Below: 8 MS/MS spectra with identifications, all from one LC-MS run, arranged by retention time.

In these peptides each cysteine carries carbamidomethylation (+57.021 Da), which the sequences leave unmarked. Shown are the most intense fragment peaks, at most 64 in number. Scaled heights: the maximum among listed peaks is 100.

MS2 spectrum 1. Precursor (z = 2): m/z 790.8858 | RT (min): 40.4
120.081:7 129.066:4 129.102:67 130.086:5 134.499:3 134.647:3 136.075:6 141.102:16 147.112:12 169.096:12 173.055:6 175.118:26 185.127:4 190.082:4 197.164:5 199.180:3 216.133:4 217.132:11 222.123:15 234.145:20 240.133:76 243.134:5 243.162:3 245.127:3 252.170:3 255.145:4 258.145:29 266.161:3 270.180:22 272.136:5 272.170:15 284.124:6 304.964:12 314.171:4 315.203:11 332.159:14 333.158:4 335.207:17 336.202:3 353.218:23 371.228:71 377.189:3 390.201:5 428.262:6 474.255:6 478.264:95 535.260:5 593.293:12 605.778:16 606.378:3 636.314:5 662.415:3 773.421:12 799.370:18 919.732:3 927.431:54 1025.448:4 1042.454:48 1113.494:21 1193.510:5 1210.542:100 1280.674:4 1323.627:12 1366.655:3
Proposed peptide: EKLPAN[Deamidated]QYTWSSR
Assignment confidence: high, 99%
Annotation: 136.075: imm(Y), 141.102: internal-PA-CO, 169.096: internal-PA, 175.118: y1, 240.133: b2-H2O, 258.145: b2, 284.124: internal-PAN[Deamidated], 332.159: y3-NH3, 353.218: b3-H2O, 371.228: b3, 535.260: y4, 605.778: y10²⁺, 636.314: y5, 799.370: y6, 927.431: y7, 1042.454: y8, 1113.494: y9, 1193.510: y10-NH3, 1210.542: y10, 1323.627: y11

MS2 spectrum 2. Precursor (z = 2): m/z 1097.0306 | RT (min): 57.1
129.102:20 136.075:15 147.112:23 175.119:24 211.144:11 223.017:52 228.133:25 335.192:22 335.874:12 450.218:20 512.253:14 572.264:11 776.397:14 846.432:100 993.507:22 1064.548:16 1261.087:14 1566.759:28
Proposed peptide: VQDQTGKENQAFPLWDSTK at M+1
Assignment confidence: fairly high, 90%
Annotation: 129.102: y1-H2O, 147.112: y1, 211.144: internal-PL, 228.133: b2, 335.192: y3, 450.218: y4, 572.264: b5, 846.432: y7, 993.507: y8, 1064.548: y9

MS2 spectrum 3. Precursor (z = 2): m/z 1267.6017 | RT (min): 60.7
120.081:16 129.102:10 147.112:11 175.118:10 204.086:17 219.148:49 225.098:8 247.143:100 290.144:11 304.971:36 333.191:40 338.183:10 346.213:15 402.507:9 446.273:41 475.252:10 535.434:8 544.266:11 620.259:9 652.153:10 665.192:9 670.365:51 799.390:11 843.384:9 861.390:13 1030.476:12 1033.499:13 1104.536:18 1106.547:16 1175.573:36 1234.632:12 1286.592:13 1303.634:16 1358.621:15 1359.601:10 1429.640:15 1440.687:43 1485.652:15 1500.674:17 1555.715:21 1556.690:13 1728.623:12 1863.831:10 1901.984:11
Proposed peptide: VFVESSETVDHQAAFTDSHLWK at M+1
Assignment confidence: high, 99%
Annotation: 120.081: imm(F), 129.102: y1-H2O, 147.112: y1, 219.148: a2, 225.098: internal-SH, 247.143: b2, 333.191: y2, 346.213: b3, 446.273: y3, 475.252: b4, 544.266: b5-H2O, 670.365: y5, 861.390: b8-H2O, 1033.499: y8, 1104.536: y9, 1175.573: y10, 1286.592: y11-NH3, 1303.634: y11, 1358.621: b12, 1429.640: b13, 1440.687: y12, 1500.674: b14, 1555.715: y13, 1863.831: b17

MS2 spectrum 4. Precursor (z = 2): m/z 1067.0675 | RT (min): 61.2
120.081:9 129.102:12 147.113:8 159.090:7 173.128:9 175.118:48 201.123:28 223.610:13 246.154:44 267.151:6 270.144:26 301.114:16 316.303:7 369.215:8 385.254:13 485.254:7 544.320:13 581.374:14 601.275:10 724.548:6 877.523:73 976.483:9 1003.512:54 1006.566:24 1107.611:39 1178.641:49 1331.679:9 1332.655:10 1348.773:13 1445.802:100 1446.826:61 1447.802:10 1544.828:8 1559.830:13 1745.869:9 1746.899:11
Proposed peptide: SISVGENPGLATEPQAPVPIR at M+1
Assignment confidence: high, 99%
Annotation: 173.128: a2, 175.118: y1, 201.123: b2, 270.144: b3-H2O, 301.114: internal-GEN, 369.215: b4-H2O, 385.254: y3, 581.374: y5, 877.523: y8, 1006.566: y9, 1107.611: y10, 1178.641: y11, 1445.802: y14, 1559.830: y15

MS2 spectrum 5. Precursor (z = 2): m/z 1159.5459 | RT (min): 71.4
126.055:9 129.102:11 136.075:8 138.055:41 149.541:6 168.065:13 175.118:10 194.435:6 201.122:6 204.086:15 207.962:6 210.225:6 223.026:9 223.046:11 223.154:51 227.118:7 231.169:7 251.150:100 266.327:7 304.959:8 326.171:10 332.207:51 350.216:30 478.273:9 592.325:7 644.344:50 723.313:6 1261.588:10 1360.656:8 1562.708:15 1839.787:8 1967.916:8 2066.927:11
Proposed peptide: HLVQNYSDVEELMDAGNINR at M+1
Assignment confidence: fairly high, 90%
Annotation: 136.075: imm(Y), 175.118: y1, 223.154: a2, 251.150: b2, 332.207: b3-H2O, 350.216: b3, 478.273: b4, 592.325: b5, 644.344: y6, 1261.588: y11, 1360.656: y12, 1562.708: y14, 1839.787: y16, 2066.927: y18

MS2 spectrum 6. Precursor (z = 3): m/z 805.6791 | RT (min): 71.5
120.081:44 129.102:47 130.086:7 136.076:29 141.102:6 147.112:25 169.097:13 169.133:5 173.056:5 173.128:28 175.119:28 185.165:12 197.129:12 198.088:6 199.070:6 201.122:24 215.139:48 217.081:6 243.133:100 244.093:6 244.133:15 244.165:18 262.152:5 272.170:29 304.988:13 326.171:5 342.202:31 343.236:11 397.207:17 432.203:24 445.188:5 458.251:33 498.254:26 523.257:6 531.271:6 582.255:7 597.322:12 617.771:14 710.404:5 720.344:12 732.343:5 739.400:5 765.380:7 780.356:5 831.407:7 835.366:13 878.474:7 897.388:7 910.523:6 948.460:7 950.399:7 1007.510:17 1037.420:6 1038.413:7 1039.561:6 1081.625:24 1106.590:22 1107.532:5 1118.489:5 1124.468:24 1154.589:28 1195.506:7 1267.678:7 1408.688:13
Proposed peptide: FFHVSGGVDGDTASSDDFDWPR at M+1
Assignment confidence: high, 99%
Annotation: 120.081: imm(F), 175.119: y1, 272.170: y2, 432.203: b3, 458.251: y3, 531.271: b4, 720.344: y5, 732.343: b7, 831.407: b8, 835.366: y6, 950.399: y7, 1037.420: y8, 1118.489: b11, 1124.468: y9, 1195.506: y10

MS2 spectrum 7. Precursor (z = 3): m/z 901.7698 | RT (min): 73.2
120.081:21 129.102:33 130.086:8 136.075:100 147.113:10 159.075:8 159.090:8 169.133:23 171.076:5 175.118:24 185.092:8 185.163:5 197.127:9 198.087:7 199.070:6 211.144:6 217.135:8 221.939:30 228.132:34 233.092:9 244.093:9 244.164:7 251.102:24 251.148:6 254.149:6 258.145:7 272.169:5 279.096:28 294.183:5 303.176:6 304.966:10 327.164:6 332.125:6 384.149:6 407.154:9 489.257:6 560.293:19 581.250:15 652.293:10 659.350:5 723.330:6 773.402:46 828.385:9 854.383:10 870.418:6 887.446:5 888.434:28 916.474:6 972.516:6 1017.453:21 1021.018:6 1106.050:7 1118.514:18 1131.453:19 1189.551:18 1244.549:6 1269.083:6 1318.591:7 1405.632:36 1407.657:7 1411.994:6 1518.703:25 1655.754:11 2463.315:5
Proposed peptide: YDQSAVVATLHLSEATEN[Deamidated]NVAWQR
Assignment confidence: fairly high, 95%
Annotation: 136.075: imm(Y), 159.075: internal-SA, 159.090: imm(W), 175.118: y1, 244.093: internal-DQ, 251.102: a2, 251.148: internal-LH, 258.145: internal-SAV, 279.096: b2, 303.176: y2, 407.154: b3, 489.257: y3, 560.293: y4, 659.350: y5, 773.402: y6, 828.385: y14²⁺, 888.434: y7, 1017.453: y8, 1118.514: y9, 1189.551: y10, 1318.591: y11, 1405.632: y12, 1518.703: y13, 1655.754: y14

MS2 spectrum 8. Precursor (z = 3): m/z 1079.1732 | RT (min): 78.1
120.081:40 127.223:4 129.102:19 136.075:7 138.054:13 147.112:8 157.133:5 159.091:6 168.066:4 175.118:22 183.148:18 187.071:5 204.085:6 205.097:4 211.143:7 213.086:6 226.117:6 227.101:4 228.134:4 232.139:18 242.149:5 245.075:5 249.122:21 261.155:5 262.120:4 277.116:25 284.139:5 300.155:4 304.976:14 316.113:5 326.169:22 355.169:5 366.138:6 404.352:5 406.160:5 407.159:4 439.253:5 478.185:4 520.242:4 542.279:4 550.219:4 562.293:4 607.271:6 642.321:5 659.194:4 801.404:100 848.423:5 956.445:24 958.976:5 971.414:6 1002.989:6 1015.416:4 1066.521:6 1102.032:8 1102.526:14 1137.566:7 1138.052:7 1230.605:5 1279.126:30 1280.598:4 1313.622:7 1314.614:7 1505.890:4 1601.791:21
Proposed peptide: FEEGSQPWAAQSLSDPFFSPEVRPPSEGR at M+1
Assignment confidence: high, 99%
Annotation: 120.081: imm(F), 159.091: imm(W), 175.118: y1, 187.071: internal-EG, 213.086: internal-DP, 226.117: internal-QP, 227.101: internal-PE, 232.139: y2, 249.122: a2, 277.116: b2, 284.139: internal-PW, 316.113: internal-EEG, 326.169: internal-PEV, 406.160: b3, 550.219: b5, 562.293: y10²⁺, 642.321: y6, 801.404: y14²⁺, 958.976: y17²⁺, 1015.416: b9-NH3, 1066.521: y19²⁺, 1102.032: y20²⁺, 1102.526: y20²⁺ M+1, 1137.566: y21²⁺, 1230.605: y22²⁺, 1279.126: y23²⁺, 1601.791: y14

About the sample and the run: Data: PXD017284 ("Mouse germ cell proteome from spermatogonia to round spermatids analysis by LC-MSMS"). The sample is from Mus musculus. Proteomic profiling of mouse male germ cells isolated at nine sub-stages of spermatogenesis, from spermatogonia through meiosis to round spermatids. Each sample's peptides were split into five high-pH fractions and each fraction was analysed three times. Sample details: material: male germ cells; fraction: fraction 2. Digestion of the proteins employed trypsin. Tandem mass spectra were obtained on Q Exactive HF by means of HCD fragmentation.